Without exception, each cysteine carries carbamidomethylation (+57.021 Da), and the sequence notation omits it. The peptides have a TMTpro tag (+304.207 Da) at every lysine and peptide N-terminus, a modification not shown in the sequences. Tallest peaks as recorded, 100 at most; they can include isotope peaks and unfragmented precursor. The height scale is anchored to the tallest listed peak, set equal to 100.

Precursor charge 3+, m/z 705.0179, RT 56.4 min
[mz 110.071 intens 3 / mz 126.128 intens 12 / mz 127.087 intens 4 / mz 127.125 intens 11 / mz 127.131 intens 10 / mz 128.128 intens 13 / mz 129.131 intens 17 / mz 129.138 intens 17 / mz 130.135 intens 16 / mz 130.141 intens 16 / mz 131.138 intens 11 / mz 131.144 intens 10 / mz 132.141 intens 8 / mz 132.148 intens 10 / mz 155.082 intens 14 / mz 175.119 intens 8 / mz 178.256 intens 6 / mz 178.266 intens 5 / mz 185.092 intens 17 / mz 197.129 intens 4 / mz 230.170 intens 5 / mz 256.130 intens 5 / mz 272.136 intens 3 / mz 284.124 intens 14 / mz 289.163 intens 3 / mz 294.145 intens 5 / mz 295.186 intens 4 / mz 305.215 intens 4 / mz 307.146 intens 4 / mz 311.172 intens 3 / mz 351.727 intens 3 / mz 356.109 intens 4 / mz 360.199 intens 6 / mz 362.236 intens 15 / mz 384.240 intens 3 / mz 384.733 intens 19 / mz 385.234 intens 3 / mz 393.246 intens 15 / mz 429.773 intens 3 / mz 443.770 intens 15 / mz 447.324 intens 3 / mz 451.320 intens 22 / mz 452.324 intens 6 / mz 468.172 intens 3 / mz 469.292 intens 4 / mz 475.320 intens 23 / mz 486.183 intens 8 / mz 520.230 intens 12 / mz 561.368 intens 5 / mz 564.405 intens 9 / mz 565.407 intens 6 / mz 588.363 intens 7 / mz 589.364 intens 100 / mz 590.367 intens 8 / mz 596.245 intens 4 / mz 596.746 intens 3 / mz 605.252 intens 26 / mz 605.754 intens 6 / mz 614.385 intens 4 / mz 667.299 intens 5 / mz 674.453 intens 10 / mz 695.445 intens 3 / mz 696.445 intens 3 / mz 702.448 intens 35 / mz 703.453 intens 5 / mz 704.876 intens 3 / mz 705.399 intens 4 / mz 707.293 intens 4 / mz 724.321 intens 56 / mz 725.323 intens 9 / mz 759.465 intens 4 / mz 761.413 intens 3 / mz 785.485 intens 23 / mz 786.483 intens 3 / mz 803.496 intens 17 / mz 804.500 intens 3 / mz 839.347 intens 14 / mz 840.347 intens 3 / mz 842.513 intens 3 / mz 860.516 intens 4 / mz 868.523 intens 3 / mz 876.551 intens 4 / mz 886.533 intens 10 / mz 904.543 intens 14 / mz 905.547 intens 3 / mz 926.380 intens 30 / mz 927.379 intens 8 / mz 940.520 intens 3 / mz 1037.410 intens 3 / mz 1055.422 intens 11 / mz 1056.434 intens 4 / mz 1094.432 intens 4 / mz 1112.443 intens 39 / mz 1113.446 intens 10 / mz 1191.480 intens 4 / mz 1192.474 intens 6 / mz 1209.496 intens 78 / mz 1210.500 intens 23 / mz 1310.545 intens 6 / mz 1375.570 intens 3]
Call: GLNLTTPGESDGFCANR, confident, 99%
Precursor error: +4.2 ppm
Explained intensity: 80%
Backbone bonds with an ion: 16 of 16
Source protein: Coronin-7 (Coro7, Q9D2V7)
Position in protein: 489-505
Organism: Mus musculus
Observed mass: 2112.032 Da
Identified fragments: 175.119 -> y1 | 289.163 -> y2 | 360.199 -> y3 | 520.230 -> y4 | 667.299 -> y5 | 724.321 -> y6 | 839.347 -> y7 | 926.380 -> y8 | 1055.422 -> y9 | 1112.443 -> y10 | 1209.496 -> y11 | 605.252 -> y11^2 | 1310.545 -> y12 | 362.236 -> b1 | 475.320 -> b2 | 589.364 -> b3 | 702.448 -> b4 | 803.496 -> b5 | 904.543 -> b6 | 272.136 -> y2-NH3 | 707.293 -> y6-NH3 | 1037.410 -> y9-H2O | 1094.432 -> y10-H2O | 1191.480 -> y11-H2O | 1192.474 -> y11-NH3 | 596.245 -> y11-H2O^2 | 785.485 -> b5-H2O | 886.533 -> b6-H2O | 447.324 -> a2 | 561.368 -> a3 | 674.453 -> a4 | 876.551 -> a6 | 127.087 -> internal PG-CO | 155.082 -> internal PG | 256.130 -> internal TPG | 284.124 -> internal PGE | 486.183 -> internal PGESD | 305.215 -> tag ion | 126.128 -> reporter ion | 127.125 -> reporter ion | 127.131 -> reporter ion | 128.128 -> reporter ion | 129.131 -> reporter ion | 129.138 -> reporter ion | 130.135 -> reporter ion | 130.141 -> reporter ion | 131.138 -> reporter ion | 131.144 -> reporter ion | 132.141 -> reporter ion | 132.148 -> reporter ion | 590.367 -> b3 isotope | 596.746 -> y11-H2O^2 isotope | 605.754 -> y11^2 isotope | 703.453 -> b4 isotope | 725.323 -> y6 isotope | 786.483 -> b5-H2O isotope | 804.500 -> b5 isotope | 840.347 -> y7 isotope | 905.547 -> b6 isotope | 927.379 -> y8 isotope | 1056.434 -> y9 isotope | 1113.446 -> y10 isotope | 1210.500 -> y11 isotope

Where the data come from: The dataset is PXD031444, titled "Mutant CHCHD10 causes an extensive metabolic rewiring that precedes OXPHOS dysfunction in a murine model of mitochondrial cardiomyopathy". The sample comes from Mus musculus. The sample: material: heart. Cleavage enzyme: trypsin. Mass spectrometer Orbitrap Fusion Lumos, fragmentation HCD.